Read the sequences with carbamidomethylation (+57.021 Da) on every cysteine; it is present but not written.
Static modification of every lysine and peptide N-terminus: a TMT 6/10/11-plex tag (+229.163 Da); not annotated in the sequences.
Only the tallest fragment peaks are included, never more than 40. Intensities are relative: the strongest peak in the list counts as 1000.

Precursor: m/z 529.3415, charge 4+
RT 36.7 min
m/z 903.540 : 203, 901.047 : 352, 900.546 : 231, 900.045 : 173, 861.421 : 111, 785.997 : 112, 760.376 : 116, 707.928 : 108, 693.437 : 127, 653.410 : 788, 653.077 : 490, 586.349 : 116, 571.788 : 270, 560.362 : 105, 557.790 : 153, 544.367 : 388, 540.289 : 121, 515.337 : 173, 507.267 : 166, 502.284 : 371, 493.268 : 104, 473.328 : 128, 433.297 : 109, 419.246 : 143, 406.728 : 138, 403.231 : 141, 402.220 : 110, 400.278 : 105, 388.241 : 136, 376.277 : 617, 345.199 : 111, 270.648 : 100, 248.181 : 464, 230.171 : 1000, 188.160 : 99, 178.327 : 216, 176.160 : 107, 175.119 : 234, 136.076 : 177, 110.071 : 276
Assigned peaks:
376.277  y1 +K
544.367  y3 +PA
388.241  b2 +GT
785.997  b8^2+
230.171  cleaved tag
Putative IDs: {"GTPEKEKLPAK": "probable"}
PTMs: only the fixed ones | Theoretical neutral mass: 2113.3282 Da | Explained intensity: 25% | Bonds covered: 3 of 10 | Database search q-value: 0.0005 | Protein match: Sorbin and SH3 domain-containing protein 2 (SORBS2, O94875) | Location: 859-869

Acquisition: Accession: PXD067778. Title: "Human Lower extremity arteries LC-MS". The sample derives from Homo sapiens. Conditions of this sample: material: lower extremity artery. The sample was digested using trypsin. The mass spectrometer used was TripleTOF 5600, with HCD as the fragmentation method.